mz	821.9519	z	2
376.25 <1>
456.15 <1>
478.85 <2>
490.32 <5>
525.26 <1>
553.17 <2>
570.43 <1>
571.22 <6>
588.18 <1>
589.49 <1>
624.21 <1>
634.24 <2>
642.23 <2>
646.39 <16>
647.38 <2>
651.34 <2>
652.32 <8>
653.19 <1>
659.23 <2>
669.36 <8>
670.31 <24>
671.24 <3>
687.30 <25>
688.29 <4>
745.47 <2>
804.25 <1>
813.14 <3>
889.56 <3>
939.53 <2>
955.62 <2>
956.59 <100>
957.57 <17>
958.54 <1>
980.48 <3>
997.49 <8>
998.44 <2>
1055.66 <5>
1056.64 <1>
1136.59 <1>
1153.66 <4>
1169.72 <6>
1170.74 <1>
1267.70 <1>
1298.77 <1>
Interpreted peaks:
* 376.25 = y1
* 478.85 = y7^2
* 490.32 = y2
* 571.22 = b6-NH3
* 646.39 = y4
* 647.38 = y4+i
* 669.36 = b7-H2O
* 670.31 = b7-NH3
* 671.24 = b7-NH3+i
* 687.30 = b7
* 688.29 = b7+i
* 745.47 = y5
* 813.14 = p-H2O^2
* 956.59 = y7
* 957.57 = y7+i
* 980.48 = b10-NH3
* 997.49 = b10
* 998.44 = b10+i
* 1055.66 = y8
* 1056.64 = y8+i
* 1153.66 = b12
* 1169.72 = y9
* 1170.74 = y9+i
Proposed peptide: SGSLENVPNVGVNK[TMT6plex], very high
Modified residues: a TMT 6/10/11-plex tag on K14
Chemical formula: C67[13C]4H120N19[15N]O24
Error: +0.2 ppm
Explained intensity: 86%
Bonds covered: 7 of 13
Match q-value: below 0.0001
Protein match: Biliverdin reductase A (BLVRA, P53004)
Taxon: Homo sapiens

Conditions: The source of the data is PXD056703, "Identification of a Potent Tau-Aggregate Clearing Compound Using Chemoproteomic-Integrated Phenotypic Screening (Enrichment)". The biological material was derived from Homo sapiens. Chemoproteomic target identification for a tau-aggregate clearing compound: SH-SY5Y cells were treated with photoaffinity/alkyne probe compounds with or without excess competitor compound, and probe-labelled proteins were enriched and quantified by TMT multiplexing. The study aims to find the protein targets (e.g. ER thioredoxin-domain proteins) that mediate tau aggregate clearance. Recorded for this sample: strain: SH-SY5Y; material: cell lysate; extract: streptavidin enrichment of probe-labelled proteins. Proteins were proteolysed with trypsin. Setup: Orbitrap Fusion Lumos, CID. Low-resolution MS/MS; allow 0.5 m/z on fragment masses.